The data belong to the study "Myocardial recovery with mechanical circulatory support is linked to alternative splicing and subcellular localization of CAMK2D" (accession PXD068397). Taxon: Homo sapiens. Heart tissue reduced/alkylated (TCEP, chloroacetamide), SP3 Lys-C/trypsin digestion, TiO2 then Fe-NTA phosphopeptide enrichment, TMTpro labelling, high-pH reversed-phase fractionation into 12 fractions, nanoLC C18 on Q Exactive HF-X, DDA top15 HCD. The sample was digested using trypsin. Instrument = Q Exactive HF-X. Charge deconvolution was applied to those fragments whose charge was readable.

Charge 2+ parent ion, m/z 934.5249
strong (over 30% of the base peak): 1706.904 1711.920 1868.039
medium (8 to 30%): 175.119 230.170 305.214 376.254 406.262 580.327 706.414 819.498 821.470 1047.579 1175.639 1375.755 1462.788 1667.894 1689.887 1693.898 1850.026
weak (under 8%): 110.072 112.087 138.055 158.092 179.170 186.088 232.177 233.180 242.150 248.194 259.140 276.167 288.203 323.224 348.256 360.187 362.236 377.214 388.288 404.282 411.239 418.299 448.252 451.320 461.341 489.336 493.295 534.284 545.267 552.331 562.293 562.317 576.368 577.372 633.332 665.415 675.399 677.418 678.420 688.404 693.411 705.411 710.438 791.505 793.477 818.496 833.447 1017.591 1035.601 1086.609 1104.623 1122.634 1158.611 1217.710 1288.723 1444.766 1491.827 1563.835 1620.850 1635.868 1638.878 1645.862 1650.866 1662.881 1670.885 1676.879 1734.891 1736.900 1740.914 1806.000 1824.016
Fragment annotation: 175.119 -> y(1), 276.167 -> y(2), 377.214 -> y(3), 448.252 -> y(4), 562.293 -> y(5), 633.332 -> y(6), 833.447 -> y(8), 1047.579 -> y(10), 1175.639 -> y(11), 1288.723 -> y(12), 1375.755 -> y(13), 1462.788 -> y(14), 406.262 -> b(1), 493.295 -> b(2), 580.327 -> b(3), 693.411 -> b(4), 821.470 -> b(5), 1035.601 -> b(7), 1122.634 -> b(8), 1491.827 -> b(12), 158.092 -> y(1)-NH3, 259.140 -> y(2)-NH3, 360.187 -> y(3)-NH3, 545.267 -> y(5)-NH3, 1158.611 -> y(11)-NH3, 1444.766 -> y(14)-H2O, 562.317 -> b(3)-H2O, 675.399 -> b(4)-H2O, 1017.591 -> b(7)-H2O, 1104.623 -> b(8)-H2O, 1217.710 -> b(9)-H2O, 552.331 -> a(3), 665.415 -> a(4), 793.477 -> a(5), 1868.039 -> precursor, 112.087 -> R-NH3 immonium, 305.214 -> tag ion
Assignment: [TMTpro]-TSSLQITSIANATTR, probability 0.99
Modified residues: a TMTpro tag on the N-terminus
Calculated mass: 1867.0335 Da
Precursor error: +0.9 ppm
Protein: Hydroxyacyl-coenzyme A dehydrogenase, mitochondrial (HADH, Q16836)
Location: 148-162
Observed mass: 1867.035 Da